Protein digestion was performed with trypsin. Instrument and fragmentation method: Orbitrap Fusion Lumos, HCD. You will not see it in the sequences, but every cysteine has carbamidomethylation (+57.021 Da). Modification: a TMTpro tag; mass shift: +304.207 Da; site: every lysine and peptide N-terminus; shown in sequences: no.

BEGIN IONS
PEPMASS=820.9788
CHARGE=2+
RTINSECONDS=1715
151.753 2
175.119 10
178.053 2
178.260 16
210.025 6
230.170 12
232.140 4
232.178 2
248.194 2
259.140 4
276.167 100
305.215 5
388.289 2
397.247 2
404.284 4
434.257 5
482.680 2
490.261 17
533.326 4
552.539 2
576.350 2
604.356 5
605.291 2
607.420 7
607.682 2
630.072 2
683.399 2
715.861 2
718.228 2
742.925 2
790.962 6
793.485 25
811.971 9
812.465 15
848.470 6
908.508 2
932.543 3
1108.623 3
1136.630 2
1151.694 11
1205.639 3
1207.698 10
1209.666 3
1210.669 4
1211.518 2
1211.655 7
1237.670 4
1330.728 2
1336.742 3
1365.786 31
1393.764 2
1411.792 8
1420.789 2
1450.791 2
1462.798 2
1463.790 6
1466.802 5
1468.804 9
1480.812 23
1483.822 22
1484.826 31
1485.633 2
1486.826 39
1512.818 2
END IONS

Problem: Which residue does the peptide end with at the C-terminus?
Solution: Arginine (R).

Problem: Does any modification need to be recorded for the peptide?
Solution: No.

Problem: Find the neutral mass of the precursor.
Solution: 1639.943 Da. Working: subtract the proton mass 1.00728 from the m/z, then multiply by 2.

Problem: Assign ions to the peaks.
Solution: 175.119 is y1; 276.167 is y2; 490.261 is y4; 605.291 is y5; 1207.698 is y8; 434.257 is b1; 1151.694 is b5; 576.350 is b5^2+; 1365.786 is b7; 683.399 is b7^2+; 259.140 is y2-17; 811.971 is precursor-18^2+; 812.465 is precursor-17^2+; 305.215 is whole tag

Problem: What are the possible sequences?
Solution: EGLKDVDTR
Assignment confidence: 99%
Lower-ranked matches: none found